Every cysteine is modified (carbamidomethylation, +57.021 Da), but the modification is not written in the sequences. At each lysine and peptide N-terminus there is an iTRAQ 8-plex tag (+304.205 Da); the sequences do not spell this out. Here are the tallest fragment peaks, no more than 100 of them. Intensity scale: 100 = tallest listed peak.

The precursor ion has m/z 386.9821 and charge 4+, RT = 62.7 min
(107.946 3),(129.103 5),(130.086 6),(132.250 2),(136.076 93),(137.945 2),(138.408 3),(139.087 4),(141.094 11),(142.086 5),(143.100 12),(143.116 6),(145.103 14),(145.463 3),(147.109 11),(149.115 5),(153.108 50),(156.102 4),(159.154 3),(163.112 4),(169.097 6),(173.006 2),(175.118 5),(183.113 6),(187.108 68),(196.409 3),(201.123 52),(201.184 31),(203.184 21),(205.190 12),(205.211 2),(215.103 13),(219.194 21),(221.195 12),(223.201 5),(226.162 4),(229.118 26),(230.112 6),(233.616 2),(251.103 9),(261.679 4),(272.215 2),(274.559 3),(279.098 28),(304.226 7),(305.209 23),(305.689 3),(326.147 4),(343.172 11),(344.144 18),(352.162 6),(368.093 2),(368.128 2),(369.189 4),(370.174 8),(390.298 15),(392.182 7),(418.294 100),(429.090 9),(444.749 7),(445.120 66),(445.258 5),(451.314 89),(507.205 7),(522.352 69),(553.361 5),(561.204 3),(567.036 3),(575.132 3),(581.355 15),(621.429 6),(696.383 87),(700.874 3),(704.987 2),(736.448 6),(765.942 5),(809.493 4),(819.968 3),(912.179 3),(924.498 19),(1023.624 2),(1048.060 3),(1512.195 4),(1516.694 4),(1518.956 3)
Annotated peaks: 136.076: Imm-Y, 187.108: internal DV-CO, 201.123: internal DI-CO, 215.103: internal DV, 226.162: y1++, 229.118: internal DI, 251.103: internal YD-CO, 261.679: y2++, 279.098: internal YD, 305.209: whole tag, 344.144: internal DID, 390.298: a1, 392.182: internal YDI, 418.294: b1, 451.314: y1, 507.205: internal YDID, 522.352: y2, 553.361: a2, 581.355: b2, 621.429: y3, 696.383: b3, 736.448: y4, 924.498: b5
Putative peptide: LYDIDVAK
Certainty: 99%
Other possibilities: none in contention
Modified residues: only the fixed ones | Calculated monoisotopic mass: 1543.9071 Da | Precursor mass error: -5.1 ppm | Share of listed intensity explained: 62% | Bonds covered: 7 of 7 | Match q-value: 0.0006 | Precursor neutral mass: 1543.899 Da

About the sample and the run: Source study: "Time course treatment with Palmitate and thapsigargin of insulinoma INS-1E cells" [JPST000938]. The sample was prepared from Rattus rattus. Conditions of this sample: material: INS-1E insulinoma cells; strain: INS-1E. Protein cleavage by trypsin. How were the spectra acquired? On LTQ Orbitrap Velos, using HCD.